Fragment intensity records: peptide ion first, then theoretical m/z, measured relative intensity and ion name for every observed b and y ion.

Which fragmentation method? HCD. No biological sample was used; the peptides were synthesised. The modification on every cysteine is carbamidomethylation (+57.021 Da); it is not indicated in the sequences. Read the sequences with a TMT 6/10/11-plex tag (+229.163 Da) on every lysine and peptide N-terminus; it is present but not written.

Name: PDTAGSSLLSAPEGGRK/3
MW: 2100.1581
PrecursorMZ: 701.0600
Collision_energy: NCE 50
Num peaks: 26
323.714 9 y4(2+)
327.223 2 b1
376.276 84 y1
388.235 2 y5(2+)
436.761 5 y6(2+)
442.250 100 b2
532.377 3 y2
543.298 55 b3
589.398 3 y3
614.335 39 b4
646.420 21 y4
671.356 53 b5
744.423 2 y13(2+)
758.388 51 b6
775.462 3 y5
845.420 55 b7
872.515 24 y6
943.552 9 y7
958.504 15 b8
1030.584 18 y8
1071.588 5 b9
1143.668 10 y9
1158.620 2 b10
1256.752 3 y10
1343.784 3 y11
1487.838 3 y13

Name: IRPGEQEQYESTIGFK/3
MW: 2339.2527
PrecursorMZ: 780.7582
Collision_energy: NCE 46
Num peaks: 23
250.181 3 b2(2+)
327.218 3 b4(2+)
343.254 47 b1
376.276 94 y1
391.740 21 b5(2+)
455.769 19 b6(2+)
499.355 23 b2
520.290 46 b7(2+)
523.344 29 y2
580.366 100 y3
584.320 57 b8(2+)
653.430 3 b4
665.851 10 b9(2+)
693.450 23 y4
730.373 11 b10(2+)
773.889 3 b11(2+)
782.472 26 b5
794.497 7 y5
881.529 9 y6
910.531 9 b6
1010.572 5 y7
1039.573 25 b7
1167.632 12 b8

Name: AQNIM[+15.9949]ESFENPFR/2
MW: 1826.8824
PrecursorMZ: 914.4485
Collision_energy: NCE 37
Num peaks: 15
175.119 67 y1
301.207 94 b1
322.187 6 y2
419.240 50 y3
429.266 75 b2
533.283 81 y4
543.309 100 b3
656.393 67 b4
662.326 11 y5
803.428 6 b5
809.394 17 y6
896.426 44 y7
932.471 6 b6
1019.503 6 b7
1025.469 19 y8

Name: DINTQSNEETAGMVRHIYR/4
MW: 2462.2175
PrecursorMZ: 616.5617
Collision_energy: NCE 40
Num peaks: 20
175.119 91 y1
294.666 2 y4(2+)
338.182 14 y2
345.197 100 b1
422.251 3 y6(2+)
451.266 6 y3
458.281 73 b2
487.771 2 y7(2+)
516.282 19 y8(2+)
551.801 20 y9(2+)
572.324 83 b3
588.325 23 y4
602.324 37 y10(2+)
666.846 22 y11(2+)
673.372 19 b4
731.367 13 y12(2+)
788.388 10 y13(2+)
801.430 9 b5
831.904 18 y14(2+)
888.462 3 b6

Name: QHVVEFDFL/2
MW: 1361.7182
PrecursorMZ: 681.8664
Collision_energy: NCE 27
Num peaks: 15
279.170 10 y2
347.216 5 b4(2+)
358.229 1 b1
394.197 1 y3
411.737 20 b5(2+)
485.271 8 b6(2+)
495.288 4 b2
541.266 2 y4
542.785 100 b7(2+)
594.356 8 b3
616.319 16 b8(2+)
693.424 8 b4
822.467 5 b5
969.536 2 b6
1084.562 5 b7

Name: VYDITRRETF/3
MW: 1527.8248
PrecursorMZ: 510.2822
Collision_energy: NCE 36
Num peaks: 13
166.086 11 y1
267.134 3 y2
329.239 18 b1
405.217 2 y6(2+)
461.759 35 y7(2+)
489.285 1 b6(2+)
492.302 16 b2
519.272 1 y8(2+)
552.278 4 y4
600.804 3 y9(2+)
607.329 100 b3
720.413 5 b4
821.461 1 b5

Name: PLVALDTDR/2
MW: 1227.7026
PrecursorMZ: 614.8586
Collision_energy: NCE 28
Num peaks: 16
175.119 86 y1
290.146 4 y2
327.223 1 b1
391.194 100 y3
440.307 31 b2
506.221 6 y4
539.375 39 b3
610.413 36 b4
619.305 5 y5
690.342 18 y6
723.497 17 b5
789.410 15 y7
838.524 79 b6
902.494 10 y8
939.571 5 b7
1054.598 40 b8